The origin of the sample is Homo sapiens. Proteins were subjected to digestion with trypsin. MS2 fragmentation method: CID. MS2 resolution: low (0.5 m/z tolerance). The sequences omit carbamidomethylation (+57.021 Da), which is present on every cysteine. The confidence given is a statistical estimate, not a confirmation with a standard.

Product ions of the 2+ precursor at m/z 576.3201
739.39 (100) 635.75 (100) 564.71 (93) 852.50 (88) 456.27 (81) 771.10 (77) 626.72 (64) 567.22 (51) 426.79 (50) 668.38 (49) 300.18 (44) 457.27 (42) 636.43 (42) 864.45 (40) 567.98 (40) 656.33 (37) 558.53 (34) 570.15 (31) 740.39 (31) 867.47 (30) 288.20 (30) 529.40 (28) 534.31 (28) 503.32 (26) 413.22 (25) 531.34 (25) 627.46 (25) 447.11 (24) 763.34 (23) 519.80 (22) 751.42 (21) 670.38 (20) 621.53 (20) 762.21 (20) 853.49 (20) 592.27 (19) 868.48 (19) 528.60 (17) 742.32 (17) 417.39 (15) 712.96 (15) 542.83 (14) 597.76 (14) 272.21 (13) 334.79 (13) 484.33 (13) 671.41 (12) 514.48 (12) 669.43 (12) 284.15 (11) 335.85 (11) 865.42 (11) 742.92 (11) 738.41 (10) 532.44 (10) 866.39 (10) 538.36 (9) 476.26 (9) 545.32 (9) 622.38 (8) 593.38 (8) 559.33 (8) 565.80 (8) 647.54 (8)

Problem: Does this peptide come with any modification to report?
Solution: No modification to report.

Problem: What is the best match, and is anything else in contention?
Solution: LWLAHNEIR (99%)

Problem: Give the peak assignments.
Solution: 739.39 = y6, 852.50 = y7, 567.22 = precursor-H2O²⁺, 426.79 = y7²⁺, 668.38 = y5, 300.18 = b2, 864.45 = b7, 740.39 = y6 M+1, 288.20 = y2, 413.22 = b3, 531.34 = y4, 519.80 = y8²⁺, 853.49 = y7 M+1, 417.39 = y3, 272.21 = a2, 334.79 = y5²⁺, 484.33 = b4, 669.43 = y5 M+1, 865.42 = b7 M+1, 532.44 = y4 M+1

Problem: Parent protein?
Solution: Immunoglobulin superfamily containing leucine-rich repeat protein (ISLR, O14498), residues 79 to 87.

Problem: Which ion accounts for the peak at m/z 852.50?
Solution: That's y7 at m/z 852.50, in other words the last 7 residues (LAHNEIR), charge 1+.

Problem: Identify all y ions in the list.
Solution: y2, y3, y4, y5, y6, y7 and y8.

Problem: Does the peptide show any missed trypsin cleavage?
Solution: Missed cleavages: none.